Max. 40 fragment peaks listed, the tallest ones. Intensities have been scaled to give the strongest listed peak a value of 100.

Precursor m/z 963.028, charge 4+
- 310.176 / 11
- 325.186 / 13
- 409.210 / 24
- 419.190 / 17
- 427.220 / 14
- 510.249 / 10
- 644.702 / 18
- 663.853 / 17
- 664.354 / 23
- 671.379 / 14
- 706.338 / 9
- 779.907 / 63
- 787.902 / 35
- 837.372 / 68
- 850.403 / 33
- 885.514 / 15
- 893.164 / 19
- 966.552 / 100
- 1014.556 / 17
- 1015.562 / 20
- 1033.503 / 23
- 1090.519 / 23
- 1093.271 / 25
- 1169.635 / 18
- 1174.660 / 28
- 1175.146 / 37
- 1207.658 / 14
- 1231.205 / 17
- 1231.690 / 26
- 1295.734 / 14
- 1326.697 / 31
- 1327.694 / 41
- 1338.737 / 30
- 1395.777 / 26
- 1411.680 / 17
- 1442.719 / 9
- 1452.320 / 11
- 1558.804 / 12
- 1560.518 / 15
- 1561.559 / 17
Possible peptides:
* QTITESSSLLLSQLTSLDPQGPPRRPPPHILDQVK | 0.60
* anything else | 0.40
Assigned peaks: 966.55 is y17^2+; 644.70 is y17^3+; 1174.66 is y21^2+; 1231.21 is y22^2+; 1338.74 is y24^2+; 1169.64 is y32^3+; 1015.56 is y18-NH3^2+; 325.19 is b3-H2O; 427.22 is b4-NH3; 1558.80 is b29-H2O^2+

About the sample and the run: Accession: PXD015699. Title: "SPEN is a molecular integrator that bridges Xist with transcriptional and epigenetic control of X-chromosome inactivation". This one is from Mus musculus. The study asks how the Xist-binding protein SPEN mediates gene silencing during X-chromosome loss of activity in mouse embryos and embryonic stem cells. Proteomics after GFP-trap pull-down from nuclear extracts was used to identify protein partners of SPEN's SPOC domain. Conditions of this sample: material: nuclear extract; extract: GFP-trap immunoprecipitate. Cleaved with trypsin. Instrument used: Q Exactive HF-X. Fragmentation used: HCD.